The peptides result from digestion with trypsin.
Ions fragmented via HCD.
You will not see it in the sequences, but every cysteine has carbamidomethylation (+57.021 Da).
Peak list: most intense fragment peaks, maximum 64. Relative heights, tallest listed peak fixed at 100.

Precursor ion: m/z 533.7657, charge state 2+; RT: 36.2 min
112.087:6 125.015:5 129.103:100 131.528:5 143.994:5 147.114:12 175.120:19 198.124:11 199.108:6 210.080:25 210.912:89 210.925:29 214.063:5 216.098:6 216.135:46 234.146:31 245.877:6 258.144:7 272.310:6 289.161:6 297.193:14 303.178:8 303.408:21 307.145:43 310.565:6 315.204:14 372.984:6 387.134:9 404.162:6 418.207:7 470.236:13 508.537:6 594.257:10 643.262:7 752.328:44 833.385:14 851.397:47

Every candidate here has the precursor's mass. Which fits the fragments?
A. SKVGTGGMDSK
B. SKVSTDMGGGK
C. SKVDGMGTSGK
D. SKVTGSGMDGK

Choose A, SKVGTGGMDSK. Looking at matched b and y ions, we get 8 for A, 5 for B, 5 for C and 6 for D.

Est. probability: 99%
Identified fragments: y(1) at 147.114, y(2) at 234.146, y(6) at 594.257, y(8) at 752.328, y(9) at 851.397, b(2) at 216.135, b(3) at 315.204, b(9) at 833.385, y(1)-H2O at 129.103, b(2)-H2O at 198.124, b(2)-NH3 at 199.108, b(3)-H2O at 297.193, int. GTG at 216.098, int. VGT at 258.144